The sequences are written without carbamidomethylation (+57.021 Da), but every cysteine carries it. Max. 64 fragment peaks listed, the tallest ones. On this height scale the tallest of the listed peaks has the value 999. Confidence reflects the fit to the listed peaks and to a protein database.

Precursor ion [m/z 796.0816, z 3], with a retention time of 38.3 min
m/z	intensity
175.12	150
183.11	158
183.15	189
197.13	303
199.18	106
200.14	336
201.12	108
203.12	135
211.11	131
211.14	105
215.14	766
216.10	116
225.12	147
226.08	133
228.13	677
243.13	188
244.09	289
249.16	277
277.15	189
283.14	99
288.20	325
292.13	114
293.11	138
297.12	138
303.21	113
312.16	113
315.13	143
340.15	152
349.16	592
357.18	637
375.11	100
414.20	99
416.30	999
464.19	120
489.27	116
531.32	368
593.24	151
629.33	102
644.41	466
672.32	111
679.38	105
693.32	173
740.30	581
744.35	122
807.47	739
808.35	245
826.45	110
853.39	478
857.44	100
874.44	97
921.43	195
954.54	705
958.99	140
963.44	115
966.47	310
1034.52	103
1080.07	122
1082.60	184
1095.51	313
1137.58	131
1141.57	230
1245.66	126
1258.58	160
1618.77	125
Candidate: INELGLKEEDYQFYLDLRK [0.99]
Precursor mass error: +0.6 ppm
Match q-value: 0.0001
Organism: Roseburia intestinalis
Order taken from the database: I1-N2, G5-K7, E8-D10, R18-K19
Matched peaks: 200.14: a2, 211.11: b2-NH3, 215.14: int(EL-CO), 216.10: int(NE-CO), 225.12: int(EL-H2O), 226.08: int(NE-H2O), 228.13: b2, 243.13: int(EL), 244.09: int(NE), 249.16: int(YL-CO), 277.15: int(YL), 292.13: int(YQ), 303.21: y2, 340.15: b3-NH3, 357.18: b3, 414.20: int(NELG), 416.30: y3, 531.32: y4, 644.41: y5, 807.47: y6, 954.54: y7, 958.99: y15^2, 1082.60: y8, 1141.57: b10, 1245.66: y9, 1618.77: y12

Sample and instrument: The biological source of the sample is Roseburia intestinalis L1-82. The sample: strain: L1-82; genome: PRJNA30005; medium: YCFA with 0.5% glucose; time: mid-exponential phase. Proteins were subjected to digestion with trypsin. Instrument: Q Exactive (fragmentation by HCD).